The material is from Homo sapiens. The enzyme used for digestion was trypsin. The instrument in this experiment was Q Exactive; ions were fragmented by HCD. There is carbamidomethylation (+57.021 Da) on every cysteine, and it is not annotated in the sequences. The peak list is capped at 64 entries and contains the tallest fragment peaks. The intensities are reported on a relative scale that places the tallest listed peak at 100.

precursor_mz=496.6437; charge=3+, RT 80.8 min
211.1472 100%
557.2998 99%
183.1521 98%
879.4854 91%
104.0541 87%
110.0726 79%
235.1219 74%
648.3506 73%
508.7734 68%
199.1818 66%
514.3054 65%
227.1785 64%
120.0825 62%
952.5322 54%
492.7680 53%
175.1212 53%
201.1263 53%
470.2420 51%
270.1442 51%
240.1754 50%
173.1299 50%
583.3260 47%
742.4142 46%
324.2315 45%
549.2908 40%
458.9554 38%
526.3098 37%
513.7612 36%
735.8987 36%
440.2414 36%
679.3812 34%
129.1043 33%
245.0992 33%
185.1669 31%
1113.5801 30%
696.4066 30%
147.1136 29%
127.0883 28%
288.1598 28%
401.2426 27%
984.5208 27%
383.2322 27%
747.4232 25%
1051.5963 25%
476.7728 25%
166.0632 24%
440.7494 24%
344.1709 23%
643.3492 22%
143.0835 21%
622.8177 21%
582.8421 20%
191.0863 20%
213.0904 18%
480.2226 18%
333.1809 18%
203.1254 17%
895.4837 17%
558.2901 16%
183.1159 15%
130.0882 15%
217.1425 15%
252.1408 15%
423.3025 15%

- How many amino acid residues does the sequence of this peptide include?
  14 residues in total.

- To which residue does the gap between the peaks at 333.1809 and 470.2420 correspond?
  The peaks are 137.0611 apart, matching histidine (H) with residue mass 137.0589.

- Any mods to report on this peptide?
  Negative.

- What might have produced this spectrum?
  LPLIVGAQLIHADK
Conf.: near certain, 99%

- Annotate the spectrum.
  - b2, 211.15
- a2, 183.15
- H immonium, 110.07
- y9, 952.53
- y4, 470.24
- y5, 583.33
- b3, 324.23
- y10 2+, 526.31
- y6-NH3, 679.38
- y1-H2O, 129.10
- y6, 696.41
- y1, 147.11
- y10, 1051.60
- y9 2+, 476.77
- y11 2+, 582.84
- y3, 333.18
- y1-NH3, 130.09
- internal-PLIV, 423.30

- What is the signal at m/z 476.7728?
  m/z 476.7728 corresponds to y9 2+, i.e. the last 9 residues (GAQLIHADK), charge 2+.

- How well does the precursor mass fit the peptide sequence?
  Calculation gives m/z 496.6363, hence an error of +14.8 ppm.

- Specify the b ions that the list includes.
  b2 and b3.

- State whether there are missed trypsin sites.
  No missed cleavages.